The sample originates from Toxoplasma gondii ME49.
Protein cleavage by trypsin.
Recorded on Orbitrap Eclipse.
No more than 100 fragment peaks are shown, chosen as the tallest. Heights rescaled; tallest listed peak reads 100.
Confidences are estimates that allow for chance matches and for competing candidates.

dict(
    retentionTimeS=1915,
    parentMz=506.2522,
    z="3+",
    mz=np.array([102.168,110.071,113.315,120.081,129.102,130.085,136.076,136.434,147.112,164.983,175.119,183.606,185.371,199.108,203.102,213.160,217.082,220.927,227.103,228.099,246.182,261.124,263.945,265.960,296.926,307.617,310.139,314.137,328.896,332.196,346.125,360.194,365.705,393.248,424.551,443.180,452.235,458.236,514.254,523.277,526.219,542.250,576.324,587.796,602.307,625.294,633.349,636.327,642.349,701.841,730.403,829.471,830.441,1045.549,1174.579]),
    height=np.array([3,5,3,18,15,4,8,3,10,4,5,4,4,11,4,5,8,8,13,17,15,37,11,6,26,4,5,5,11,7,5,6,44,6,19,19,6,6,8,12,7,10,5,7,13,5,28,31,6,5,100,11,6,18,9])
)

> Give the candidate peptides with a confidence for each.
  GSTPESEVPGSWRK - near certain, 99%

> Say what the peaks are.
y1 147.112; y4 576.324; y5 633.349; y6 730.403; y6^2 365.705; y7 829.471; y9 1045.549; y9^2 523.277; y10 1174.579; y10^2 587.796; y11^2 636.327; y11^3 424.551; y12^3 458.236; y1-H2O 129.102; y1-NH3 130.085; b3-H2O 228.099; internal TP 199.108; internal ES 217.082; internal PE 227.103; internal PES 314.137; internal ESE 346.125; internal PESE 443.180; internal PESEV 542.250